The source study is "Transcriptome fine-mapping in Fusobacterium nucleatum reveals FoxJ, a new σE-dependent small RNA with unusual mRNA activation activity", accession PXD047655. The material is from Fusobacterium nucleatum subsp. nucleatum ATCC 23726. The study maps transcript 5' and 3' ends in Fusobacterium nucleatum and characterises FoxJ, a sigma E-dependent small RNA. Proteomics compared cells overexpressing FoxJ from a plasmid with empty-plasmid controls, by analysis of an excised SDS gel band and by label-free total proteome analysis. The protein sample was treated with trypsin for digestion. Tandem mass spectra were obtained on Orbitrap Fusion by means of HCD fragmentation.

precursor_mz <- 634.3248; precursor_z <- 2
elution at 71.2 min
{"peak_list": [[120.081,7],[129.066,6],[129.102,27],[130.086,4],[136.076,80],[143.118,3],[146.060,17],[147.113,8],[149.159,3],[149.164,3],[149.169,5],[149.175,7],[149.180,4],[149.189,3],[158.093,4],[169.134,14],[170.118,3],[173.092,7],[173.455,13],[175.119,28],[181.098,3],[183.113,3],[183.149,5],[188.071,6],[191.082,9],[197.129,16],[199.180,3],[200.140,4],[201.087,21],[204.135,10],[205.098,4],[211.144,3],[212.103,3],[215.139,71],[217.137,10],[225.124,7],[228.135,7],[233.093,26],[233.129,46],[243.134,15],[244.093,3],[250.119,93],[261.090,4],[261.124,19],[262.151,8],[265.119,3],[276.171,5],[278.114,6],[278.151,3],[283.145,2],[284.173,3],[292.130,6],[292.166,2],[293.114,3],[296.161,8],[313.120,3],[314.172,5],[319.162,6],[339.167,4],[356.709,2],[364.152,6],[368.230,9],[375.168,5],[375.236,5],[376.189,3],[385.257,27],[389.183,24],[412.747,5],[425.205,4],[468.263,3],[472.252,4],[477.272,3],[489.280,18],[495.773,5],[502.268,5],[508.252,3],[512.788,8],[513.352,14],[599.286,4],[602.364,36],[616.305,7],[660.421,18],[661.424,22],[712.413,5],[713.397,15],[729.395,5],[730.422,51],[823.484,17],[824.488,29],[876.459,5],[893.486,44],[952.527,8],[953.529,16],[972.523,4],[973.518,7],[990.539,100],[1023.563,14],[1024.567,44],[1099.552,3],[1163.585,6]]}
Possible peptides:
  NYPYQLNISR (prob. 0.99)
Modifications: none
Theoretical neutral mass: 1266.6357 Da
Mass error: -0.5 ppm
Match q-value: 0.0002
Neutral mass: 1266.635 Da
Order not fixed by the main ion series: N1-Y2
Assignments: immonium Y (136.076), y1-17 (158.093), y1 (175.119), internal LN-28 (200.140), internal LN (228.135), internal YP-28 (233.129), a2 (250.119), b2-17 (261.090), internal YP (261.124), y2 (262.151), b2 (278.114), internal YQ (292.130), y6-18^2+ (356.709), b3 (375.168), y3 (375.236), internal PYQ (389.183), y4-17 (472.252), y4 (489.280), y8^2+ (495.773), internal PYQL (502.268), y5 (602.364), y6-18 (712.413), y6-17 (713.397), internal PYQLNI (729.395), y6 (730.422), y7-17 (876.459), y7 (893.486), y8-18 (972.523), y8-17 (973.518), y8 (990.539)
Likely co-fragmented peptide: EIAEYFKPIR/2 at m/z 633.35, with b2 (243.134), b3 (314.172), y3 (385.257), y4 (513.352), y5 (660.421), y6 (823.484), y7 (952.527), y8 (1023.563)